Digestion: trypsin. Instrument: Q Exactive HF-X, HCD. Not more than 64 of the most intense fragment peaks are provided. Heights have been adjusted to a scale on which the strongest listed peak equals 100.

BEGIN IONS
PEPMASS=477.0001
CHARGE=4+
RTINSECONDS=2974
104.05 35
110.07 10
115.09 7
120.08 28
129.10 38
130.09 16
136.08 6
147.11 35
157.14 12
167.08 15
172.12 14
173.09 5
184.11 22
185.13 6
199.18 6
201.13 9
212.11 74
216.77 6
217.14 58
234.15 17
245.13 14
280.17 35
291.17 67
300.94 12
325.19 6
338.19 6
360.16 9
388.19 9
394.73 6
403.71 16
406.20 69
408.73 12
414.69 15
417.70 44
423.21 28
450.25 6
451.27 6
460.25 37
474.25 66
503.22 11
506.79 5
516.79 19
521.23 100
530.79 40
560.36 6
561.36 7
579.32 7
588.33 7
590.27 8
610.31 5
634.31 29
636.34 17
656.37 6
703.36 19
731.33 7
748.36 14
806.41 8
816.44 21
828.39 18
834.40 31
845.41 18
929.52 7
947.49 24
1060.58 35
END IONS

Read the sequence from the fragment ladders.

The neutral mass calculated from the precursor m/z 477.0001 and charge 4+ is 1903.971 Da.

y series read C-terminus first; origin at water plus a proton (19.018):
y1 147.11: +128.09 = K
y2 234.15: +87.04 = S
y3 291.17: +57.02 = G
y4 406.20: +115.03 = D
y5 521.23: +115.03 = D
y6 634.31: +113.08 = L/I
y7 748.36: +114.05 = N
y8 845.41: +97.05 = P
End of the y ladder to MH+: 1059.57 = an unresolved gap

b series, reading in from the N-terminus, initial value a proton (1.007):
b2 245.13: +244.12 = a gap that fits F + P, or L/I + M (order open)
b3 360.16: +115.03 = D
b5 610.31: +250.15 = a gap that fits H + L/I (order open)
b7 834.40: +224.09 = a gap that fits H + S (order open)
b8 947.49: +113.09 = L/I
b9 1060.58: +113.09 = L/I

Result: [gap 244.12]D[gap 250.15][gap 224.09]LLPNLDDGSK, incomplete where a mass is shown. Each L may be isoleucine.

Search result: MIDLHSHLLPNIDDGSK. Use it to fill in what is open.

- MI: calculated 244.125, observed 244.12
- LH: calculated 250.143, observed 250.15
- SH: calculated 224.091, observed 224.09
Whole peptide: calculated 1903.946 Da, measured 1903.971.

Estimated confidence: 99%
Annotation: {"521.23": "y(5)", "212.11": "PN internal", "406.20": "y(4)", "291.17": "y(3)", "474.25": "b(8) 2+", "217.14": "a(2)", "417.70": "b(7) 2+", "530.79": "b(9) 2+", "129.10": "y(1)-H2O", "1060.58": "b(9)", "104.05": "imm M", "147.11": "y(1)", "834.40": "b(7)", "634.31": "y(6)", "423.21": "y(8) 2+", "947.49": "b(8)", "184.11": "PN-CO internal", "845.41": "y(8)", "828.39": "y(8)-NH3", "636.34": "b(11) 2+", "234.15": "y(2)", "130.09": "y(1)-NH3", "414.69": "y(8)-NH3 2+", "748.36": "y(7)", "245.13": "b(2)", "503.22": "y(5)-H2O", "110.07": "imm H", "360.16": "b(3)", "388.19": "y(4)-H2O", "806.41": "a(7)", "731.33": "y(7)-NH3", "579.32": "b(10) 2+", "451.27": "SHLL internal", "338.19": "LHS internal", "325.19": "LPN internal", "610.31": "b(5)"}